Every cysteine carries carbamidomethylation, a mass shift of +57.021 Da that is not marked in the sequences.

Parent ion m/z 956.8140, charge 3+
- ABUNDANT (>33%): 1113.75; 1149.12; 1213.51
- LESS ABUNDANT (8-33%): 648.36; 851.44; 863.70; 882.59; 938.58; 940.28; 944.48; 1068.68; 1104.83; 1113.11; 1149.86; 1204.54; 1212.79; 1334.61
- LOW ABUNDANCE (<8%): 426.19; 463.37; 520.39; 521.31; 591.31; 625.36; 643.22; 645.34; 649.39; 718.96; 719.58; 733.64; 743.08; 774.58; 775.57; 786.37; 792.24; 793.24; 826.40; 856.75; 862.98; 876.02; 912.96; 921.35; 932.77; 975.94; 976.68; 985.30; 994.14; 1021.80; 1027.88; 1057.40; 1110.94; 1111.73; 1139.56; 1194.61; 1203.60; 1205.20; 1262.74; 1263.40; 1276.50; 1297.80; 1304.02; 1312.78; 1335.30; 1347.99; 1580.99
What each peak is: y5 (463.37), y6 (520.39), y6 13C (521.31), y7 (591.31), y8 (648.36), y9 (719.58), y19(2+) (876.02), y10 (882.59), y21(2+) (940.28), b20(2+) (944.48), b21(2+) (994.14), y12 (1068.68), y24-H2O(2+) (1104.83), y24(2+) (1113.75), y25(2+) (1149.12), y26(2+) (1213.51), y27(2+) (1262.74), y15 (1297.80), y29(2+) (1334.61), b30(2+) (1347.99), y18 (1580.99)
Interpretation: SLGSVQAPSYGAR[Methyl]PVSSAASVYAGAGGSGSR
Assignment confidence: probable, 85%
Monoisotopic mass: 2867.4162 Da; Precursor error: +1.4 ppm; Organism: Homo sapiens; Measured neutral mass: 2867.420 Da; Order not fixed by the main ion series: S1-L2, G3-S4, P8-Y10, G11-A12, P14-S16, S17-A19, G27-S30

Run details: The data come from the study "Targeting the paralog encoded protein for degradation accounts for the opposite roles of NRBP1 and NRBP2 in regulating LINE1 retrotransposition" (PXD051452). Species sampled: Homo sapiens. Conditions of this sample: strain: MCF-7; material: cells; extract: immunoprecipitate, in-gel trypsin digest. Proteolytic enzyme: trypsin. Expect fragment mass errors of up to 0.5 m/z.